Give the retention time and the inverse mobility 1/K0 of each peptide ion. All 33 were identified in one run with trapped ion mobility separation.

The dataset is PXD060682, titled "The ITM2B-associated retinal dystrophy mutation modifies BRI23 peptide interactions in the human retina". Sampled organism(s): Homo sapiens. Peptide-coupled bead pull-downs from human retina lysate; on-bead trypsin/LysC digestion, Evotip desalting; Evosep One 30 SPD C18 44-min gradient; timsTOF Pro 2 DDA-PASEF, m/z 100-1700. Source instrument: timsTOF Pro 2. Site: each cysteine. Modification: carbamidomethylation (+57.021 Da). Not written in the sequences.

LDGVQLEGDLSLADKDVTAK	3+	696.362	33.4	0.968
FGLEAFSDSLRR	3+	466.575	32.9	0.776
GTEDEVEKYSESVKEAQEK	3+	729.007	20.4	0.995
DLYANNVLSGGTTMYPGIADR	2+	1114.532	35.1	1.234
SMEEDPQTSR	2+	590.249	6.9	0.872
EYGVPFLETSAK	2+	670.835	33.2	0.958
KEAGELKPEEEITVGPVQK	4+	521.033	18.8	0.858
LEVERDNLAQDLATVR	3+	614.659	30.0	0.886
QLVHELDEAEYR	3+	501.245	18.4	0.822
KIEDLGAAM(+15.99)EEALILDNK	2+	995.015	40.5	1.179
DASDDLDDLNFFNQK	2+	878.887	37.9	1.104
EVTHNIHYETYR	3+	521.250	11.2	0.823
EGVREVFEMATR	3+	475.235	28.0	0.775
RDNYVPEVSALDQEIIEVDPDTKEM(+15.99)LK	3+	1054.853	39.4	1.208
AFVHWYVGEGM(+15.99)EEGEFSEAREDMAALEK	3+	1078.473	37.6	1.127
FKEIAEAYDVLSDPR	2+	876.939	31.5	1.148
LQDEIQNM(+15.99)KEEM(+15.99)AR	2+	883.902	22.5	1.076
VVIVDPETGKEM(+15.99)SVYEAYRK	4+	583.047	28.5	0.865
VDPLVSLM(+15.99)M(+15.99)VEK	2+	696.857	39.6	0.945
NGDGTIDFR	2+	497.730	18.9	0.821
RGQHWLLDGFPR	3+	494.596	30.5	0.771
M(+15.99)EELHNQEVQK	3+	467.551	8.2	0.807
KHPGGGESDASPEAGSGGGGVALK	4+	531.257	9.2	0.841
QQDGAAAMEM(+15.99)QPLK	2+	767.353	21.3	1.020
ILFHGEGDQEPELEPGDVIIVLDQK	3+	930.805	41.3	1.055
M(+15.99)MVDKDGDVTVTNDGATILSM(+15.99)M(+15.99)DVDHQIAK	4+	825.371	38.8	1.051
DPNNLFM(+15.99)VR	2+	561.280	26.7	0.884
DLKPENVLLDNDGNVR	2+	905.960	28.1	1.116
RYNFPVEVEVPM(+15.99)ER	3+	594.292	32.9	0.906
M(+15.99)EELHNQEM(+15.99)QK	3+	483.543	8.8	0.777
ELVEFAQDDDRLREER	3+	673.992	21.6	0.907
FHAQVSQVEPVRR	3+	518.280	12.2	0.828
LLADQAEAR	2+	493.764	10.2	0.821